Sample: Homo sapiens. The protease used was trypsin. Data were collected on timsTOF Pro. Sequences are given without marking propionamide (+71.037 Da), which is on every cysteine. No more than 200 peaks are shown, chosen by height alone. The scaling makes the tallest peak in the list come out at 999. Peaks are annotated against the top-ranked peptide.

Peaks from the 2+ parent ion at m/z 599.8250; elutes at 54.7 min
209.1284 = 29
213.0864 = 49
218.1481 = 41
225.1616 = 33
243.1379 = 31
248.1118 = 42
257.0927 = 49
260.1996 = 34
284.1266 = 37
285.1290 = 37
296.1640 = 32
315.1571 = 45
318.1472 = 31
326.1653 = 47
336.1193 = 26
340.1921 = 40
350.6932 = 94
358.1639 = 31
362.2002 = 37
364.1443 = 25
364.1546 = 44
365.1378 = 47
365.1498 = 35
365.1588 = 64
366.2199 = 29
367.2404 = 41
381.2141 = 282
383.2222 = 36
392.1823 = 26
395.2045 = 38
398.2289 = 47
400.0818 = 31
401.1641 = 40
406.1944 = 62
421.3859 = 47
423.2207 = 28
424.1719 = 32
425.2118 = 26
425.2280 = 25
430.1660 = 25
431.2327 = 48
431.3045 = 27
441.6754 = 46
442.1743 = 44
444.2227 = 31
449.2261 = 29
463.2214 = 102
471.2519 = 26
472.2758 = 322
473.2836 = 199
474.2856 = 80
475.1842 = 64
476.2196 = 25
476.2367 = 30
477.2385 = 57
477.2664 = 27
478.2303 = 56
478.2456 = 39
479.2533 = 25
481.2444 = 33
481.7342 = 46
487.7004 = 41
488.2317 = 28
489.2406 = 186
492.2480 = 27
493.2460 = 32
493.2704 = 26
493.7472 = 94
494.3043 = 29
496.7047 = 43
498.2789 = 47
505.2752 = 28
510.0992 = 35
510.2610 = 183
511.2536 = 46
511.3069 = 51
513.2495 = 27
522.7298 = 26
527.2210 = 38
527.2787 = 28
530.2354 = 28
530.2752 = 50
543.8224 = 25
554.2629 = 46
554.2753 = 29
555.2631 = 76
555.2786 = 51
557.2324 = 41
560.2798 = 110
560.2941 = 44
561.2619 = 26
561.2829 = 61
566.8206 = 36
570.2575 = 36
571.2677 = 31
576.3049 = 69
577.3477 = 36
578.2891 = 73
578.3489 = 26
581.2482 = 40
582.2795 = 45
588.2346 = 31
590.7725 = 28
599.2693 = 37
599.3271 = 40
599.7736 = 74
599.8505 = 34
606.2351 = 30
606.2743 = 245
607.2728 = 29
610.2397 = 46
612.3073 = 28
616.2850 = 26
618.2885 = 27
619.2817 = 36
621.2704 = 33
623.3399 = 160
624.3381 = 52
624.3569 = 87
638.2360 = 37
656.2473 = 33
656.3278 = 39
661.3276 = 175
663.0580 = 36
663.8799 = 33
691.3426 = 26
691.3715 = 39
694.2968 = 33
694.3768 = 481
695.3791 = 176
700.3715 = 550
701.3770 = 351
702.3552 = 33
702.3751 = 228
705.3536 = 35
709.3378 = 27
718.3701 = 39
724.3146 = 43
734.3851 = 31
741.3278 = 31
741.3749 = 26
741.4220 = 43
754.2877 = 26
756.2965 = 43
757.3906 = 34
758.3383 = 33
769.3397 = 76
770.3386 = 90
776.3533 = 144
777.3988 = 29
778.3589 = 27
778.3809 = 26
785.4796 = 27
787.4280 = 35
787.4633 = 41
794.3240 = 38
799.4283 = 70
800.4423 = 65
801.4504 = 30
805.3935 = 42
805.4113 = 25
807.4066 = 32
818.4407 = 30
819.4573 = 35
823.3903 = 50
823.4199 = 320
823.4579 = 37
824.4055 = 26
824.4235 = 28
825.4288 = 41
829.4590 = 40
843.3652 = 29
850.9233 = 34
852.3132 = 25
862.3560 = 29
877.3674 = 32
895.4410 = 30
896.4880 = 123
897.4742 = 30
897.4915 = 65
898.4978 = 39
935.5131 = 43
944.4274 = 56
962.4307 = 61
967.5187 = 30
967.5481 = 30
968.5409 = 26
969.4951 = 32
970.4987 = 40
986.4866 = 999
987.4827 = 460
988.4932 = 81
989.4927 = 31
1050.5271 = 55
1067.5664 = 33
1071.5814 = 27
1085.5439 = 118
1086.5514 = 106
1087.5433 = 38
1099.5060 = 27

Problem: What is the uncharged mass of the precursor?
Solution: Mass (neutral) 1197.635 Da, computed as (m/z − 1.00728) × 2.

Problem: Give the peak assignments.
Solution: 218.1481 (y2) | 381.2141 (y3) | 510.2610 (y4) | 623.3399 (y5) | 694.3768 (y6) | 823.4199 (y7) | 986.4866 (y8) | 493.7472 (y8²⁺) | 1085.5439 (y9) | 576.3049 (b5) | 818.4407 (b7) | 492.2480 (y4-H2O) | 805.4113 (y7-H2O) | 392.1823 (internal VYE) | 406.1944 (internal LEY) | 463.2214 (internal VYEA) | 477.2385 (internal YEAL) | 624.3381 (y5 M+1) | 695.3791 (y6 M+1) | 824.4235 (y7 M+1) | 987.4827 (y8 M+1) | 988.4932 (y8 M+2) | 989.4927 (y8 M+3) | 1086.5514 (y9 M+1)

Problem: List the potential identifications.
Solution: LVYEALEYAK
ID confidence: 0.99
Could also be: none found